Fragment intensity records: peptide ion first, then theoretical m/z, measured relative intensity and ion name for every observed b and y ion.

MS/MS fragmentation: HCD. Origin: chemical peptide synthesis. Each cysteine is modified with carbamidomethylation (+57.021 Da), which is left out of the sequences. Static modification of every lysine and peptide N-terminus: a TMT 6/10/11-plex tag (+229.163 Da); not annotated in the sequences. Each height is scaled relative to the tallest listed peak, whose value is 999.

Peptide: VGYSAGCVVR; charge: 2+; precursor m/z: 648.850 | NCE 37
mz: 175.119 | i: 899 | id: y(1)
mz: 274.187 | i: 80 | id: y(2)
mz: 329.239 | i: 410 | id: b(1)
mz: 373.256 | i: 60 | id: y(3)
mz: 386.260 | i: 210 | id: b(2)
mz: 533.286 | i: 30 | id: y(4)
mz: 549.323 | i: 210 | id: b(3)
mz: 590.308 | i: 80 | id: y(5)
mz: 636.355 | i: 290 | id: b(4)
mz: 661.345 | i: 130 | id: y(6)
mz: 707.393 | i: 250 | id: b(5)
mz: 748.377 | i: 220 | id: y(7)
mz: 764.414 | i: 420 | id: b(6)
mz: 911.440 | i: 150 | id: y(8)
mz: 924.445 | i: 759 | id: b(7)
mz: 968.462 | i: 999 | id: y(9)
mz: 1023.513 | i: 320 | id: b(8)
mz: 1122.582 | i: 230 | id: b(9)

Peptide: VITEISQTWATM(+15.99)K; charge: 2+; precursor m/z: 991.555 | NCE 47
mz: 329.239 | i: 999 | id: b(1)
mz: 376.276 | i: 230 | id: y(1)
mz: 442.323 | i: 420 | id: b(2)
mz: 543.370 | i: 280 | id: b(3)
mz: 672.413 | i: 450 | id: b(4)
mz: 785.497 | i: 120 | id: b(5)
mz: 872.529 | i: 60 | id: b(6)
mz: 1000.588 | i: 20 | id: b(7)
mz: 1101.635 | i: 20 | id: b(8)

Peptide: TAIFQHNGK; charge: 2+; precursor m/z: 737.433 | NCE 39
mz: 331.218 | i: 440 | id: b(1)
mz: 342.703 | i: 90 | id: y(4)^2+
mz: 376.276 | i: 270 | id: y(1)
mz: 402.255 | i: 999 | id: b(2)
mz: 433.297 | i: 430 | id: y(2)
mz: 515.339 | i: 739 | id: b(3)
mz: 547.340 | i: 679 | id: y(3)
mz: 662.407 | i: 400 | id: b(4)
mz: 684.399 | i: 709 | id: y(4)
mz: 790.466 | i: 659 | id: b(5)
mz: 812.458 | i: 320 | id: y(5)
mz: 927.525 | i: 240 | id: b(6)
mz: 959.526 | i: 490 | id: y(6)
mz: 1143.647 | i: 150 | id: y(8)

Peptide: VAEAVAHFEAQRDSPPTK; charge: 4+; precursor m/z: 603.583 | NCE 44
mz: 287.692 | i: 20 | id: y(3)^2+
mz: 329.239 | i: 230 | id: b(1)
mz: 336.218 | i: 60 | id: y(4)^2+
mz: 376.276 | i: 380 | id: y(1)
mz: 400.276 | i: 270 | id: b(2)
mz: 454.264 | i: 70 | id: b(7)^2+
mz: 477.323 | i: 110 | id: y(2)
mz: 515.298 | i: 60 | id: y(7)^2+
mz: 529.318 | i: 809 | id: b(3)
mz: 574.376 | i: 310 | id: y(3)
mz: 592.319 | i: 30 | id: b(9)^2+
mz: 600.355 | i: 999 | id: b(4)
mz: 614.846 | i: 110 | id: y(9)^2+
mz: 628.337 | i: 20 | id: y(15)^3+
mz: 671.429 | i: 360 | id: y(4)
mz: 679.367 | i: 140 | id: y(10)^2+
mz: 699.424 | i: 559 | id: b(5)
mz: 752.901 | i: 220 | id: y(11)^2+
mz: 758.461 | i: 100 | id: y(5)
mz: 770.461 | i: 430 | id: b(6)
mz: 821.431 | i: 60 | id: y(12)^2+
mz: 856.950 | i: 40 | id: y(13)^2+
mz: 873.488 | i: 30 | id: y(6)
mz: 1357.727 | i: 20 | id: y(10)

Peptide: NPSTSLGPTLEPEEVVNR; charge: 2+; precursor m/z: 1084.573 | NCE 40
mz: 175.119 | i: 330 | id: y(1)
mz: 289.162 | i: 80 | id: y(2)
mz: 344.213 | i: 999 | id: b(1)
mz: 388.230 | i: 80 | id: y(3)
mz: 441.266 | i: 60 | id: b(2)
mz: 487.299 | i: 250 | id: y(4)
mz: 528.298 | i: 140 | id: b(3)
mz: 593.309 | i: 10 | id: y(10)^2+
mz: 616.341 | i: 240 | id: y(5)
mz: 629.346 | i: 180 | id: b(4)
mz: 716.378 | i: 320 | id: b(5)
mz: 745.384 | i: 30 | id: y(6)
mz: 829.462 | i: 180 | id: b(6)
mz: 842.437 | i: 799 | id: y(7)
mz: 886.483 | i: 200 | id: b(7)
mz: 971.479 | i: 110 | id: y(8)
mz: 1185.611 | i: 40 | id: y(10)
mz: 1197.668 | i: 40 | id: b(10)
mz: 1282.664 | i: 200 | id: y(11)
mz: 1326.710 | i: 90 | id: b(11)
mz: 1339.685 | i: 340 | id: y(12)
mz: 1452.769 | i: 80 | id: y(13)
mz: 1539.801 | i: 100 | id: y(14)
mz: 1640.849 | i: 50 | id: y(15)
mz: 1727.881 | i: 30 | id: y(16)
mz: 1780.917 | i: 20 | id: b(15)
mz: 1824.934 | i: 150 | id: y(17)

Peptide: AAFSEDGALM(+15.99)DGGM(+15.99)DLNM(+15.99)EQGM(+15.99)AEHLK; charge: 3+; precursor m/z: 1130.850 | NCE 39
mz: 301.207 | i: 350 | id: b(1)
mz: 313.713 | i: 130 | id: y(3)^2+
mz: 372.244 | i: 480 | id: b(2)
mz: 376.276 | i: 899 | id: y(1)
mz: 378.234 | i: 10 | id: y(4)^2+
mz: 413.753 | i: 20 | id: y(5)^2+
mz: 489.360 | i: 739 | id: y(2)
mz: 515.781 | i: 20 | id: y(7)^2+
mz: 519.313 | i: 420 | id: b(3)
mz: 606.345 | i: 260 | id: b(4)
mz: 626.419 | i: 589 | id: y(3)
mz: 735.387 | i: 240 | id: b(5)
mz: 755.461 | i: 220 | id: y(4)
mz: 826.498 | i: 260 | id: y(5)
mz: 850.414 | i: 769 | id: b(6)
mz: 907.436 | i: 599 | id: b(7)
mz: 973.534 | i: 20 | id: y(6)
mz: 978.473 | i: 999 | id: b(8)
mz: 1030.555 | i: 50 | id: y(7)
mz: 1091.557 | i: 440 | id: b(9)
mz: 1158.614 | i: 20 | id: y(8)
mz: 1238.592 | i: 50 | id: b(10)
mz: 1287.656 | i: 10 | id: y(9)
mz: 1353.619 | i: 60 | id: b(11)
mz: 1410.641 | i: 20 | id: b(12)
mz: 1467.662 | i: 40 | id: b(13)

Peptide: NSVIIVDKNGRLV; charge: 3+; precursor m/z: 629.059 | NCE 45
mz: 118.086 | i: 60 | id: y(1)
mz: 231.170 | i: 659 | id: y(2)
mz: 344.213 | i: 330 | id: b(1)
mz: 431.245 | i: 659 | id: b(2)
mz: 444.293 | i: 120 | id: y(4)
mz: 530.314 | i: 999 | id: b(3)
mz: 558.336 | i: 190 | id: y(5)
mz: 565.348 | i: 50 | id: y(8)^2+
mz: 643.398 | i: 829 | id: b(4)
mz: 721.443 | i: 60 | id: b(9)^2+
mz: 756.482 | i: 220 | id: b(5)
mz: 915.594 | i: 120 | id: y(6)
mz: 970.577 | i: 150 | id: b(7)
mz: 1030.621 | i: 90 | id: y(7)
mz: 1129.689 | i: 70 | id: y(8)
mz: 1242.773 | i: 70 | id: y(9)
mz: 1355.857 | i: 120 | id: y(10)
mz: 1498.899 | i: 60 | id: b(10)

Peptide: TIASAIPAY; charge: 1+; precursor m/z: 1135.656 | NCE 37
mz: 253.118 | i: 10 | id: y(2)
mz: 331.218 | i: 250 | id: b(1)
mz: 350.171 | i: 40 | id: y(3)
mz: 444.302 | i: 250 | id: b(2)
mz: 515.339 | i: 360 | id: b(3)
mz: 602.371 | i: 999 | id: b(4)
mz: 673.408 | i: 879 | id: b(5)
mz: 786.492 | i: 150 | id: b(6)

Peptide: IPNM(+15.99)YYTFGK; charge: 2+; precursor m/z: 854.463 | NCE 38
mz: 343.254 | i: 999 | id: b(1)
mz: 376.276 | i: 150 | id: y(1)
mz: 433.297 | i: 360 | id: y(2)
mz: 440.307 | i: 20 | id: b(2)
mz: 554.350 | i: 60 | id: b(3)
mz: 580.366 | i: 330 | id: y(3)
mz: 681.413 | i: 310 | id: y(4)
mz: 701.385 | i: 10 | id: b(4)
mz: 844.477 | i: 180 | id: y(5)
mz: 1007.540 | i: 80 | id: y(6)
mz: 1365.671 | i: 30 | id: y(9)